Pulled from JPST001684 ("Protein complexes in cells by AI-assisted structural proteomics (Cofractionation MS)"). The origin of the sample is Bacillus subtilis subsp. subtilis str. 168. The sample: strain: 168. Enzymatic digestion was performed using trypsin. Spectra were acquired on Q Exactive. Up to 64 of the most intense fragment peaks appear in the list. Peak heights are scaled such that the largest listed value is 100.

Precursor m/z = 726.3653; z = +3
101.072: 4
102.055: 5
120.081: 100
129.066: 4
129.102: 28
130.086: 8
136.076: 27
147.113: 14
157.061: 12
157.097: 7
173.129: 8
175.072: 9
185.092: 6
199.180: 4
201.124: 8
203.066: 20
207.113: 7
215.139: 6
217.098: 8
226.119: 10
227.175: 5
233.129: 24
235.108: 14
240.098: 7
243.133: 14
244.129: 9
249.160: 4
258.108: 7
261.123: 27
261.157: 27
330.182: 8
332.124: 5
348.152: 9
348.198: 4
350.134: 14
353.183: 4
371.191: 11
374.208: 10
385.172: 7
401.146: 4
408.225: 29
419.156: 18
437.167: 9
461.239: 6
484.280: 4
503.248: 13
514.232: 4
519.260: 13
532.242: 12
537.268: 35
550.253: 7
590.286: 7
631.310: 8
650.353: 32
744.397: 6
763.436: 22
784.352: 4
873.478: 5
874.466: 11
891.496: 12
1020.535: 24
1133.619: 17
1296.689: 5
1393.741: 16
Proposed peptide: SDFSLFSPYLEQLIEFNK
Confidence in the match: very high
Modifications: none | Error: +0.6 ppm | Bonds covered: 15 of 17 | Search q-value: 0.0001 | Taxon: Bacillus subtilis | Measured neutral mass: 2176.074 Da | Order not shown by the fragments: S1-D2, F6-S7
Peak assignments: y_1 147.11, y_2 261.16, y_3 408.23, y_4 537.27, y_5 650.35, y_6 763.44, y_7 891.50, y_8 1020.54, y_9 1133.62, y_10 1296.69, y_11 1393.74, b_2 203.07, b_3 350.13, b_4 437.17, b_5 550.25, b_7 784.35, y_1-H2O 129.10, y_1-NH3 130.09, y_2-NH3 244.13, y_4-H2O 519.26, y_7-H2O 873.48, y_7-NH3 874.47, b_3-H2O 332.12, b_4-H2O 419.16, b_5-H2O 532.24, a_2 175.07, int SP-CO 157.10, int SL-CO 173.13, int SP 185.09, int LI-CO 199.18, int SL 201.12, int FS-CO 207.11, int LE-CO 215.14, int FS-H2O 217.10, int LI 227.18, int PY-CO 233.13, int FS 235.11, int EQ-H2O 240.10, int LE 243.13, int EQ 258.11, int PY 261.12, int LEQ-H2O 353.18, int LEQ 371.19, int PYL 374.21, int SPYL 461.24, int LEQL 484.28, int PYLE 503.25, int PYLEQ 631.31, int PYLEQL 744.40, imm(Q) 101.07, imm(E) 102.06, imm(F) 120.08, imm(Y) 136.08